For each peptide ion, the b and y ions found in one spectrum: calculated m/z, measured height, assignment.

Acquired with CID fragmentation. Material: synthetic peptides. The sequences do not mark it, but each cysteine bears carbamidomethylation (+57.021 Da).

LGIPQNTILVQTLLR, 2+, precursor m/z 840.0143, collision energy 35
284.197, 1 "b3+" | 288.203, 1 "y2+" | 381.250, 1 "b4+" | 401.287, 1 "y3+" | 421.777, 1 "y7++" | 478.319, 1 "y8++" | 502.335, 3 "y4+" | 509.308, 1 "b5+" | 528.842, 1 "y9++" | 585.864, 1 "y10++" |
623.351, 1 "b6+" | 630.393, 9 "y5+" | 649.893, 1 "y11++" | 698.420, 100 "y12++" | 724.399, 1 "b7+" | 729.462, 8 "y6+" | 754.962, 6 "y13++" | 783.472, 1 "y14++" | 842.546, 3 "y7+" | 950.567, 1 "b9+" |
955.630, 7 "y8+" | 1049.635, 2 "b10+" | 1056.678, 5 "y9+" | 1170.720, 8 "y10+" | 1177.694, 1 "b11+" | 1278.742, 1 "b12+" | 1298.779, 1 "y11+" | 1391.826, 1 "b13+" | 1395.832, 5 "y12+" | 1504.910, 1 "b14+" |
1508.916, 1 "y13+" | 1565.937, 1 "y14+"

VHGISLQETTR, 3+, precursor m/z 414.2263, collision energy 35
175.119, 5 "y1+" | 189.111, 1 "y3++" | 204.124, 1 "b4++" | 237.135, 2 "b2+" | 253.632, 4 "y4++" | 276.167, 6 "y2+" | 294.156, 1 "b3+" | 304.182, 20 "b6++" | 317.661, 28 "y5++" | 368.211, 100 "b7++" |
374.203, 3 "y6++" | 377.214, 25 "y3+" | 407.240, 5 "b4+" | 432.732, 22 "b8++" | 474.261, 3 "y8++" | 483.256, 7 "b9++" | 494.272, 8 "b5+" | 502.772, 1 "y9++" | 506.257, 73 "y4+" | 533.780, 2 "b10++" |
571.302, 4 "y10++" | 607.356, 27 "b6+" | 634.315, 11 "y5+" | 735.415, 6 "b7+" | 864.457, 1 "b8+"

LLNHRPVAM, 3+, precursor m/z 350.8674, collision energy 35
150.058, 11 "y1+" | 221.095, 2 "y2+" | 227.175, 1 "b2+" | 239.642, 1 "b4++" | 287.163, 1 "y5++" | 317.693, 2 "b5++" | 341.218, 4 "b3+" | 355.692, 1 "y6++" | 366.219, 1 "b6++" | 412.713, 5 "y7++" |
415.753, 12 "b7++" | 417.217, 1 "y4+" | 451.272, 100 "b8++" | 469.255, 7 "y8++" | 478.277, 1 "b4+" | 573.318, 1 "y5+" | 634.378, 1 "b5+" | 710.377, 1 "y6+"

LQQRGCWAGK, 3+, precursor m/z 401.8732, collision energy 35
138.089, 1 "y3++" | 147.113, 1 "y1+" | 204.134, 1 "y2+" | 231.129, 1 "y4++" | 242.150, 15 "b2+" | 263.658, 2 "b4++" | 275.171, 1 "y3+" | 292.169, 1 "b5++" | 339.655, 1 "y6++" | 370.208, 1 "b3+" |
372.185, 1 "b6++" | 417.706, 4 "y7++" | 461.251, 3 "y4+" | 465.224, 1 "b7++" | 481.735, 100 "y8++" | 500.743, 1 "b8++" | 526.310, 1 "b4+" | 529.253, 2 "b9++" | 545.764, 29 "y9++" | 583.331, 1 "b5+" |
621.281, 1 "y5+" | 678.303, 1 "y6+" | 743.362, 1 "b6+" | 834.404, 1 "y7+" | 929.441, 1 "b7+" | 962.463, 1 "y8+"

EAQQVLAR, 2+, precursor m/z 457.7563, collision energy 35
175.119, 20 "y1+" | 201.087, 1 "b2+" | 246.156, 66 "y2+" | 293.687, 1 "y5++" | 329.146, 4 "b3+" | 357.716, 18 "y6++" | 359.240, 100 "y3+" | 393.235, 3 "y7++" | 457.204, 1 "b4+" | 458.309, 1 "y4+" |
556.273, 7 "b5+" | 586.367, 30 "y5+" | 669.357, 8 "b6+" | 714.426, 6 "y6+" | 740.394, 3 "b7+" | 785.463, 1 "y7+"

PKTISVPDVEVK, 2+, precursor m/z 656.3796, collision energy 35
226.155, 37 "b2+" | 246.181, 16 "y2+" | 327.203, 11 "b3+" | 362.224, 1 "b7++" | 375.224, 3 "y3+" | 393.224, 1 "y7++" | 419.737, 1 "b8++" | 440.287, 18 "b4+" | 469.271, 1 "b9++" | 474.292, 32 "y4+" |
493.282, 1 "y9++" | 527.319, 12 "b5+" | 533.793, 3 "b10++" | 583.327, 4 "b11++" | 589.319, 6 "y5+" | 626.387, 56 "b6+" | 686.372, 67 "y6+" | 723.440, 2 "b7+" | 785.440, 24 "y7+" | 838.467, 25 "b8+" |
872.472, 68 "y8+" | 937.535, 6 "b9+" | 985.556, 38 "y9+" | 1066.578, 28 "b10+" | 1086.604, 100 "y10+" | 1165.646, 13 "b11+" | 1214.699, 1 "y11+"

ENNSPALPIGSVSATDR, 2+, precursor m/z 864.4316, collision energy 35
244.093, 1 "b2+" | 290.146, 1 "y2+" | 358.136, 1 "b3+" | 391.194, 2 "y3+" | 396.696, 1 "y8++" | 445.168, 3 "b4+" | 453.238, 1 "y9++" | 462.231, 2 "y4+" | 542.221, 1 "b5+" | 549.263, 8 "y5+" |
558.306, 1 "y11++" | 613.258, 2 "b6+" | 642.351, 6 "y13++" | 648.331, 4 "y6+" | 685.867, 2 "y14++" | 726.342, 12 "b7+" | 735.363, 4 "y7+" | 742.889, 6 "y15++" | 792.385, 13 "y8+" | 823.394, 2 "b8+" |
905.469, 1 "y9+" | 936.479, 4 "b9+" | 993.500, 1 "b10+" | 1002.521, 100 "y10+" | 1080.532, 1 "b11+" | 1115.605, 9 "y11+" | 1179.600, 2 "b12+" | 1186.643, 2 "y12+" | 1266.632, 1 "b13+" | 1283.695, 21 "y13+" |
1337.670, 1 "b14+" | 1370.727, 3 "y14+" | 1438.717, 1 "b15+" | 1484.770, 1 "y15+" | 1553.744, 1 "b16+"

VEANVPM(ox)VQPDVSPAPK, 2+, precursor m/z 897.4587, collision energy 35
300.155, 1 "b3+" | 315.203, 2 "y3+" | 405.721, 1 "y8++" | 412.255, 3 "y4+" | 414.198, 7 "b4+" | 499.287, 7 "y5+" | 513.267, 23 "b5+" | 519.285, 1 "y10++" | 592.803, 1 "y11++" | 598.356, 3 "y6+" |
610.320, 1 "b6+" | 641.329, 26 "y12++" | 713.383, 1 "y7+" | 747.885, 1 "y14++" | 757.355, 1 "b7+" | 783.403, 5 "y15++" | 810.436, 28 "y8+" | 847.925, 1 "y16++" | 856.423, 7 "b8+" | 938.494, 10 "y9+" |
984.482, 13 "b9+" | 1037.563, 3 "y10+" | 1081.535, 1 "b10+" | 1184.598, 2 "y11+" | 1196.562, 1 "b11+" | 1281.651, 100 "y12+" | 1295.630, 6 "b12+" | 1380.719, 3 "y13+" | 1382.662, 2 "b13+" | 1479.715, 1 "b14+" |
1494.762, 1 "y14+" | 1550.752, 2 "b15+" | 1565.799, 1 "y15+" | 1647.805, 1 "b16+"

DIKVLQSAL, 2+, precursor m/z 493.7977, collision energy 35
203.139, 7 "y2+" | 229.118, 22 "b2+" | 285.186, 1 "b5++" | 290.171, 30 "y3+" | 349.216, 2 "b6++" | 357.213, 15 "b3+" | 392.732, 9 "b7++" | 418.230, 53 "y4+" | 428.250, 100 "b8++" | 436.284, 1 "y8++" |
456.282, 10 "b4+" | 531.314, 10 "y5+" | 569.366, 58 "b5+" | 630.382, 37 "y6+" | 697.424, 63 "b6+" | 758.477, 58 "y7+" | 784.456, 18 "b7+" | 855.493, 97 "b8+"

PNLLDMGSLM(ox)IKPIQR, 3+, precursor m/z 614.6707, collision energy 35
175.119, 1 "y1+" | 212.103, 17 "b2+" | 257.161, 1 "y4++" | 303.178, 1 "y2+" | 321.208, 1 "y5++" | 325.187, 19 "b3+" | 377.750, 2 "y6++" | 416.262, 1 "y3+" | 438.271, 7 "b4+" | 451.268, 5 "y7++" |
507.810, 6 "y8++" | 513.314, 21 "y4+" | 551.326, 7 "y9++" | 553.298, 12 "b5+" | 579.837, 30 "y10++" | 641.409, 6 "y5+" | 645.357, 40 "y11++" | 665.349, 2 "b12++" | 684.339, 4 "b6+" | 702.871, 100 "y12++" |
713.875, 2 "b13++" | 741.360, 2 "b7+" | 754.493, 4 "y6+" | 759.413, 77 "y13++" | 770.417, 1 "b14++" | 815.955, 85 "y14++" | 828.392, 5 "b8+" | 834.447, 2 "b15++" | 872.976, 36 "y15++" | 901.529, 2 "y7+" |
941.476, 2 "b9+" | 1014.613, 2 "y8+" | 1088.511, 1 "b10+" | 1101.645, 1 "y9+" | 1158.666, 1 "y10+" | 1201.596, 1 "b11+" | 1289.707, 1 "y11+" | 1329.691, 1 "b12+" | 1404.734, 1 "y12+" | 1539.827, 1 "b14+"

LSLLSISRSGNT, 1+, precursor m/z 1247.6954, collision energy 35
378.162, 1 "y4+" | 427.292, 3 "b4+" | 514.324, 3 "b5+" | 534.263, 3 "y5+" | 621.295, 5 "y6+" | 627.408, 4 "b6+" | 714.440, 2 "b7+" | 734.379, 4 "y7+" | 821.411, 7 "y8+" | 870.541, 32 "b8+" |
934.495, 5 "y9+" | 957.573, 8 "b9+" | 1014.594, 7 "b10+" | 1047.579, 7 "y10+" | 1128.637, 100 "b11+" | 1134.611, 3 "y11+"